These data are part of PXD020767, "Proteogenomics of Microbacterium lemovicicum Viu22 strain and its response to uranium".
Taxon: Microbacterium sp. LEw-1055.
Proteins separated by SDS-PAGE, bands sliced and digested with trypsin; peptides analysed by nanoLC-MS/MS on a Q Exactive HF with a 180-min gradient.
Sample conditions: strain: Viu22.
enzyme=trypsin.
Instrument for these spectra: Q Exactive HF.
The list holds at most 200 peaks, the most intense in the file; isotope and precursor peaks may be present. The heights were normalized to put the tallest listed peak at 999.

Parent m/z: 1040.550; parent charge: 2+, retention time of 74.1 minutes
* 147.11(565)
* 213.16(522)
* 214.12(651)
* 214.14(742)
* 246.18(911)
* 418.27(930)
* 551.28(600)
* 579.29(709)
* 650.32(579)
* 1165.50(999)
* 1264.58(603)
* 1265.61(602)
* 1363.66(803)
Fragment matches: 147.11 is y1, 246.18 is y2, 418.27 is y4, 213.16 is b2, 579.29 is b6, 650.32 is b7, 1165.50 is b12, 1264.58 is b13, 1363.66 is b14, 214.12 is VGG internal
Proposed peptides:
1) LVGGDHAGEEAEVVVTVTAVK (0.90)
Modifications: none
Elemental formula: C90H150N24O32
Calculated mass: 2079.0848 Da
Share of listed intensity explained: 79%
Cleavages seen: 9 of 20
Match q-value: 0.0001
Order taken from the database: L1-V2, G3-H6, G8-E12, V15-V17, T18-A19